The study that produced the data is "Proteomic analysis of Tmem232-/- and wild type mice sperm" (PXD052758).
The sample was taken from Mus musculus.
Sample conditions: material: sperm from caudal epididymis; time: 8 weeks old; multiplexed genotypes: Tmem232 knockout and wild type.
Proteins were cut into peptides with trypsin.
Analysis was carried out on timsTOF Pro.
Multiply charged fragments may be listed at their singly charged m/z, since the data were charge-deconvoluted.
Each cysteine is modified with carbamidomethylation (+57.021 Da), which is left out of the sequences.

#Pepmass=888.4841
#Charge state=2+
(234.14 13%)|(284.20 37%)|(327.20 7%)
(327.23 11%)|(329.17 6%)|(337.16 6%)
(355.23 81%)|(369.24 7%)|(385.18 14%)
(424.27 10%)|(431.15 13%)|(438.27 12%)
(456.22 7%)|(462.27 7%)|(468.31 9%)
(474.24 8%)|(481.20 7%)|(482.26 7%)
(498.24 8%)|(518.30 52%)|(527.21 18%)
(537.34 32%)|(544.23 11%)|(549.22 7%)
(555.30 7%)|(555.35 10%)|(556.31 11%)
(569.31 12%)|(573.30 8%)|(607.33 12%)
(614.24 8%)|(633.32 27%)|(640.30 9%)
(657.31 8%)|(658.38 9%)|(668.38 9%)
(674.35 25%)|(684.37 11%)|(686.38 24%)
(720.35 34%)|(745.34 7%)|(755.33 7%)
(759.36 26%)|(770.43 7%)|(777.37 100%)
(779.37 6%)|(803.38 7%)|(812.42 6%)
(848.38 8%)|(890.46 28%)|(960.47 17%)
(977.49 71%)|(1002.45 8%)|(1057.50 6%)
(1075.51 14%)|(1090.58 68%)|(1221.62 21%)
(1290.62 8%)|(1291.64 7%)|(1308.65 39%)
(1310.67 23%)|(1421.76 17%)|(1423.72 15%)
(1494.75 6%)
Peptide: VIAAISMLSLGSN[Deamidated]GNLSK
ID confidence: 98%
Also possible: none in contention
Molecular formula: C76H134N20O26S; Calculated monoisotopic mass: 1774.9499 Da; Matched intensity: 60%; Bonds covered: 12 of 17; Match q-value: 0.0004; Protein match: Alpha-1-antitrypsin 1-6 (Serpina1f, Q9DCQ7); Location: 75-92; Neutral mass: 1774.954 Da
Annotated peaks:
mz,ion
234.14,y2
284.20,b3
355.23,b4
468.31,b5
518.30,y5
537.34,b6-H2O
555.35,b6
633.32,y6
668.38,b7-H2O
720.35,y7
759.36,y8-H2O
777.37,y8
890.46,y9
960.47,y10-NH3
977.49,y10
1090.58,y11
1221.62,y12
1291.64,y13-NH3
1308.65,y13